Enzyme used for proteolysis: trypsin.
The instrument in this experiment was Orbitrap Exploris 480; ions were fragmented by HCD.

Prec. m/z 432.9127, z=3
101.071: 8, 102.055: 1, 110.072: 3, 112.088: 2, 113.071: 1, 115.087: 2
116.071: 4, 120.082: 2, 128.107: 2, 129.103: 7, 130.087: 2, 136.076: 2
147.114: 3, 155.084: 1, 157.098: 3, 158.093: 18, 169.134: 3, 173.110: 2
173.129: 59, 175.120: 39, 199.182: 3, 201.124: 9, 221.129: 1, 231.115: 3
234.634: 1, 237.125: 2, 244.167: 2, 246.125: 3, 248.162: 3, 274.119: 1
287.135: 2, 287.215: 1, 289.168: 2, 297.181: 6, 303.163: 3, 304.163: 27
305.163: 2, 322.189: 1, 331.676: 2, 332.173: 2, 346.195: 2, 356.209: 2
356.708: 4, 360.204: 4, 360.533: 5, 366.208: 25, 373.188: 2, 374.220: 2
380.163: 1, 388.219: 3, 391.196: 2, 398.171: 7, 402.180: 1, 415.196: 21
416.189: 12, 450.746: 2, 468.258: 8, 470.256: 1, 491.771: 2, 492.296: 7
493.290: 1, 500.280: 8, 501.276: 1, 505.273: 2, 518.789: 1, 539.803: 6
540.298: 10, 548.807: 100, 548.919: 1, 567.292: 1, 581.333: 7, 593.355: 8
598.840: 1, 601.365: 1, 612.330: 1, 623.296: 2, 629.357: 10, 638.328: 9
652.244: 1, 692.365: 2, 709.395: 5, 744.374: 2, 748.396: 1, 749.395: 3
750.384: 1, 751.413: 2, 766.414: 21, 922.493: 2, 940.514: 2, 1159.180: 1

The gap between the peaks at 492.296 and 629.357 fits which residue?
The observed gap, 137.061, agrees with the residue mass of histidine (H), 137.059.

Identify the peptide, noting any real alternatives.
TVPVRDHGLFR
Assignment confidence: 99%

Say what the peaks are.
y1 (175.12) | y2 (322.19) | y4 (492.30) | y5 (629.36) | y7++ (450.75) | y8++ (500.28) | y9++ (548.81) | y9+++ (366.21) | b2 (201.12) | y1-NH3 (158.09) | y2-NH3 (305.16) | y5-NH3 (612.33) | y8-NH3++ (491.77) | y9-H2O++ (539.80) | y9-NH3++ (540.30) | a2 (173.13) | internal-PVRD (468.26) | imm. H (110.07) | imm. R-NH3 (112.09) | imm. F (120.08)